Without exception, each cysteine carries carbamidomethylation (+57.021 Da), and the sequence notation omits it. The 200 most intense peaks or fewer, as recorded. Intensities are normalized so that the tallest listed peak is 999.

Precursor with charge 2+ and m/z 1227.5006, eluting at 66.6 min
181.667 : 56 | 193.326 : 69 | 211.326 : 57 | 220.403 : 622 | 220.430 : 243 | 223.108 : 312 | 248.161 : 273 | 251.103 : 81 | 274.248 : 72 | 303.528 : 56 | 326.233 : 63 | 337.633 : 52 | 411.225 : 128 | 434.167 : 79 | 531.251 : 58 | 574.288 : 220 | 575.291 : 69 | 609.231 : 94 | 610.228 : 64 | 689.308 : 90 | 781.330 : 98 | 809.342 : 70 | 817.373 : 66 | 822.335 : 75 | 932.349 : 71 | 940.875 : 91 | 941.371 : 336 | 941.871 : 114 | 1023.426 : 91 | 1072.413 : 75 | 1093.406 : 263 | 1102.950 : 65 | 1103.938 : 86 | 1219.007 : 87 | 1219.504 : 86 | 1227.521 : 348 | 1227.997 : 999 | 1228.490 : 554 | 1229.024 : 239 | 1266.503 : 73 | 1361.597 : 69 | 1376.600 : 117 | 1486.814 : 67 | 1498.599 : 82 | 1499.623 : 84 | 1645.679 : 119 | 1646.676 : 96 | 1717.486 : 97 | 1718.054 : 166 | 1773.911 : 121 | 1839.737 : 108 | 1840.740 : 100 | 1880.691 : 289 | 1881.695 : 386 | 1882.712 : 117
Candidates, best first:
#1 SYSNYGHFDYTFFNDYYTK with a sodium ion in place of a proton (+21.982 Da) (unlocalised), probability 90%
Fragment assignments: 223.11 = a2, 248.16 = y2, 251.10 = b2, 411.23 = y3, 434.17 = b4-H2O, 574.29 = y4, 575.29 = y4 isotope, 689.31 = y5, 932.35 = b15-NH3 2+, 940.88 = b15 2+, 1093.41 = b9, 1103.94 = b17 2+, 1219.01 = parent-NH3 2+, 1219.50 = parent-NH3 2+ isotope, 1361.60 = y10, 1498.60 = y11, 1645.68 = y12, 1646.68 = y12 isotope, 1839.74 = y14, 1840.74 = y14 isotope, 1880.69 = b15, 1881.70 = b15 isotope, 1882.71 = b15 2nd isotope

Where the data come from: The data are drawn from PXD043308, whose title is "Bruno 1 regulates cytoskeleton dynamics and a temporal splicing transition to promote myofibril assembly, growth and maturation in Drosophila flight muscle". Species of origin: Drosophila melanogaster. Experimental condition: material: flight muscle. Protease used: trypsin. Which instrument and fragmentation? Q Exactive HF and HCD.